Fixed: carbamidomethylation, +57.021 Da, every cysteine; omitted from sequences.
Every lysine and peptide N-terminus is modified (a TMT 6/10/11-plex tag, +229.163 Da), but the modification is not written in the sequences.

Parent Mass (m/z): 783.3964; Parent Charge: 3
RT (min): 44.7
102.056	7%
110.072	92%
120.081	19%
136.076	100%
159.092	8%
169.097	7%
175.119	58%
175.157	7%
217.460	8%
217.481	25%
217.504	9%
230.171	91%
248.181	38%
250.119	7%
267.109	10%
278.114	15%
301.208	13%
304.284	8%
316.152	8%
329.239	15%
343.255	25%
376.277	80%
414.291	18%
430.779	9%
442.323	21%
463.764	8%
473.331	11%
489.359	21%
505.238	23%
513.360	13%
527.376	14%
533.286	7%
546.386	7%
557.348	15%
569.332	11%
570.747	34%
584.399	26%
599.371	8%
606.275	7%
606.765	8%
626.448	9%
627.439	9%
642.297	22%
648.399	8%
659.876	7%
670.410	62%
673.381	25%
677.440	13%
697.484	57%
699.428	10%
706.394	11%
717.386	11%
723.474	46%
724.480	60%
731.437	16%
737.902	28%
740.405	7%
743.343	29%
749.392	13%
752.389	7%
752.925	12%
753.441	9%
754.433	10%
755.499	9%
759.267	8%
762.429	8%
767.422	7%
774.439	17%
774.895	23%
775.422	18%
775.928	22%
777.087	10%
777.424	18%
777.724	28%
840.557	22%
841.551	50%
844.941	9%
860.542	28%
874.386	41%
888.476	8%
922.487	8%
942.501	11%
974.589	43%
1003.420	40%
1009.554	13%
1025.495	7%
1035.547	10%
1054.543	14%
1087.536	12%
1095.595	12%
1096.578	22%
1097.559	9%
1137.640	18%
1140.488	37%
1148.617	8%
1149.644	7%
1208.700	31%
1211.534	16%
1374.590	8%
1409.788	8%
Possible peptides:
#1 AIIGLYNYAHEMTHGASDR (secure, 99%)
Modified residues: only the fixed ones | Theoretical neutral mass: 2347.1582 Da | Matched intensity: 47% | Source protein: Nck-associated protein 1 (Nckap1, P55161) | Protein's organism: Rattus norvegicus | Measured neutral mass: 2347.167 Da | Residues the ladder does not order: G15-D18
Ion assignments: 102.056 -> imm. E | 110.072 -> imm. H | 136.076 -> imm. Y | 175.119 -> y1+ | 230.171 -> intact tag | 250.119 -> int YN-CO | 267.109 -> int HE | 278.114 -> int YN | 301.208 -> b1+ | 414.291 -> b2+ | 505.238 -> y5+ | 527.376 -> b3+ | 570.747 -> y10++ | 584.399 -> b4+ | 642.297 -> y6+ | 673.381 -> b10++ | 697.484 -> b5+ | 737.902 -> b11++ | 743.343 -> y7+ | 777.724 -> precursor-NH3+++ | 844.941 -> b13-H2O++ | 860.542 -> b6+ | 874.386 -> y8+ | 974.589 -> b7+ | 1003.420 -> y9+ | 1087.536 -> b18++ | 1140.488 -> y10+ | 1208.700 -> b9+ | 1211.534 -> y11+ | 1374.590 -> y12+

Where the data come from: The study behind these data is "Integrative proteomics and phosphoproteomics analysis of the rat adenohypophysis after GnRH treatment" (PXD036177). Origin (species): Rattus norvegicus. The sample: material: adenohypophysis; multiplexed conditions: negative control and GnRH (gonadorelin) treated. Digestion enzyme: trypsin. Fragmentation: HCD; instrument: Q Exactive HF.